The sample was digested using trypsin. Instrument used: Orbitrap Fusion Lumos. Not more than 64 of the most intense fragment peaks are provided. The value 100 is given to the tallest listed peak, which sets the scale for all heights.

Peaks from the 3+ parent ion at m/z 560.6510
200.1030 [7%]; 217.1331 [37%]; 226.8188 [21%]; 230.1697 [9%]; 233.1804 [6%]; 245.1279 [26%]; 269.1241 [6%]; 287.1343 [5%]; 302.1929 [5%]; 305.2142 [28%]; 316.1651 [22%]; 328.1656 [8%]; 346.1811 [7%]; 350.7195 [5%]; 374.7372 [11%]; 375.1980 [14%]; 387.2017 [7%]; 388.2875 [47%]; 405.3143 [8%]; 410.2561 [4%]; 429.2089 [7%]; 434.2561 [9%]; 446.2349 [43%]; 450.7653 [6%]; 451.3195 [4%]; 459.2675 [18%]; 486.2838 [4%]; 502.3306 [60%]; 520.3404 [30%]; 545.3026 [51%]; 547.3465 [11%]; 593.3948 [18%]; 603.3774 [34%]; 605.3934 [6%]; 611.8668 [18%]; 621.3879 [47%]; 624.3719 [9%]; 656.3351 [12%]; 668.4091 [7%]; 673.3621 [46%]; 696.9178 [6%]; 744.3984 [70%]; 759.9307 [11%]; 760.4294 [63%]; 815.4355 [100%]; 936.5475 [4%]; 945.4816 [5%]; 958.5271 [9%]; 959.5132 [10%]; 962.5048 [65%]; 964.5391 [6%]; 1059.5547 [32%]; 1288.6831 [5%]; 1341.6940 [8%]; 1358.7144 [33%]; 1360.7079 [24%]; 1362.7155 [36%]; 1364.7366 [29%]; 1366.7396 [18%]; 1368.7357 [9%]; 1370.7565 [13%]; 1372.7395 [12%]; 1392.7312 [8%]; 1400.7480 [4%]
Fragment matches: 375.1980: y3 +AER | 446.2349: y4 +A | 545.3026: y5 +V | 673.3621: y6 +Q | 744.3984: y7 +A | 815.4355: y8 +A | 962.5048: y9 +F | 1059.5547: y10 +P | 520.3404: b2 +K[+304.2071]S | 621.3879: b3 +T | 936.5475: b6 +PFA | 287.1343: y2-NH3 | 429.2089: y4-NH3 | 656.3351: y6-NH3 | 945.4816: y9-NH3 | 502.3306: b2-H2O | 603.3774: b3-H2O | 302.1929: b3-H2O++ | 350.7195: b4-H2O++ | 405.3143: a1 | 593.3948: a3 | 200.1030: int. AQ | 217.1331: int. PF-CO | 245.1279: int. PF | 316.1651: int. PFA | 387.2017: int. PFAA | 305.2142: intact tag
Proposed peptides:
1) K[+304.2071]STPFAAQVAAER | 0.95
2) [+304.2071]-KSTPFAAQVAAER | 0.05
Calculated monoisotopic mass: 1678.9327 Da | Precursor error: -0.9 ppm | Neutral mass: 1678.931 Da